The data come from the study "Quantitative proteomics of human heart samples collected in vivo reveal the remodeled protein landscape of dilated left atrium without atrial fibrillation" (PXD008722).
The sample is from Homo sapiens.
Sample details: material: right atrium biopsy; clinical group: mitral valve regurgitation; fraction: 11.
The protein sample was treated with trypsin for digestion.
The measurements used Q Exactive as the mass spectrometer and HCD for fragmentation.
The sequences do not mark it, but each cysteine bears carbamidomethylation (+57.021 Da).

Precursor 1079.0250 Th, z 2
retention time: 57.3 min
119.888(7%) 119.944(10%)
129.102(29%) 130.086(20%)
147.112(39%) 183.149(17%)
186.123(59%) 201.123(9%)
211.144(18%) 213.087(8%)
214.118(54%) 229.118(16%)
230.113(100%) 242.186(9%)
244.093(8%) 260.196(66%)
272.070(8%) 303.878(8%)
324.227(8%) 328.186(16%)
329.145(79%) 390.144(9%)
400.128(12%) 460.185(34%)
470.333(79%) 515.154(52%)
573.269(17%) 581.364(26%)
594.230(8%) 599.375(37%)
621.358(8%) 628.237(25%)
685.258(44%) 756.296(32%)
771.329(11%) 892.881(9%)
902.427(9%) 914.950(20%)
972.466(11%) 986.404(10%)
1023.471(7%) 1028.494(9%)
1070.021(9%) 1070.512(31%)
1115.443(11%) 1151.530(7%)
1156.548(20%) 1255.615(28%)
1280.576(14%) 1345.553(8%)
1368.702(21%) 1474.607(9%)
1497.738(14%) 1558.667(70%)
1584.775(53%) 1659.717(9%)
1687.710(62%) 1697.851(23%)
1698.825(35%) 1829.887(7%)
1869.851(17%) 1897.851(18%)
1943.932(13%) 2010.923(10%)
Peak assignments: 147.112 y1 +K, 260.196 y2 +L, 470.333 y4 +PI, 599.375 y5 +E, 1028.494 y8 +E(+21.98)YD, 1156.548 y9 +Q, 1255.615 y10 +V, 1368.702 y11 +L, 1497.738 y12 +E, 1584.775 y13 +S, 1697.851 y14 +L, 914.950 y15++ +M, 1943.932 y16 +D, 972.466 y16++, 214.118 b2 +NV, 329.145 b3 +D, 460.185 b4 +M, 573.269 b5 +L, 902.427 b8 +SEL, 1280.576 b11 +VQE(+21.98), 1558.667 b13 +YD, 1687.710 b14 +E, 1897.851 b16 +PI, 2010.923 b17 +L, 129.102 y1-H2O, 130.086 y1-NH3, 242.186 y2-H2O, 581.364 y5-H2O, 771.329 b7-H2O, 186.123 a2, 1659.717 a14, 1869.851 a16, 1070.021 parent-H2O++, 1070.512 parent-NH3++, 183.149 int(PI-CO), 201.123 int(LS), 211.144 int(PI), 324.227 int(PIL)
Suggested sequence: NVDMLSELVQEYDEPILK plus a sodium ion in place of a proton (+21.982 Da), site not determined (high)
Source protein: Nucleosome assembly protein 1-like 4 (NAP1L4, Q99733)